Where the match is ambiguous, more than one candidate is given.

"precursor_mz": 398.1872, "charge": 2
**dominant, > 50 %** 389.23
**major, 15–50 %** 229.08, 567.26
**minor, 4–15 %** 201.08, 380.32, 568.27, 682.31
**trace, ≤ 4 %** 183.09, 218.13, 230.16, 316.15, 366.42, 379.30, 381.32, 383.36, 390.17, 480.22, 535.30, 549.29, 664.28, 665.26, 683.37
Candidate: IDSGM[Oxidation]TR 0.98
Modified residues: oxidation on M5 | Molecular formula: C30H54N10O13S | Calculated mass: 794.3593 Da | Precursor mass error: +0.7 ppm | Matched intensity: 89% | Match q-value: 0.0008 | Source protein: Alanine racemase (alr2, Q180W0) | Observed mass: 794.360 Da | Residues the ladder does not order: G4-R7
Peak identities: parent-H2O^2 (389.23) | y5 (567.26) | b2 (229.08) | y6 (682.31) | a2 (201.08) | y5 13C (568.27) | y4 (480.22) | y5-H2O (549.29) | b3 (316.15) | y6-H2O (664.28) | y6 13C (683.37)

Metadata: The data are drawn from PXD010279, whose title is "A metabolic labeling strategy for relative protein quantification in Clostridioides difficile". The analysed material came from Clostridioides difficile 630. The study establishes 15N metabolic labeling for relative protein quantification in Clostridioides difficile 630Δerm. Cytosolic proteomes of cells grown in complex medium (BHI) and two minimal media (CDMM, CDCM), harvested in late exponential and early stationary phase in biological triplicates, were spiked with a 15N-labelled heavy standard and compared with label-free quantification (NSAF, LFQ). The sample: strain: 630Δerm; material: cells; extract: cytosolic protein fraction; medium: brain heart infusion (BHI) complex medium; time: late exponential phase; internal standard: 15N-labelled cells grown on 15N-CDCM. Digestion enzyme: trypsin. Recorded with CID fragmentation (instrument: LTQ Orbitrap Velos). Fragment tolerance: 0.5 m/z.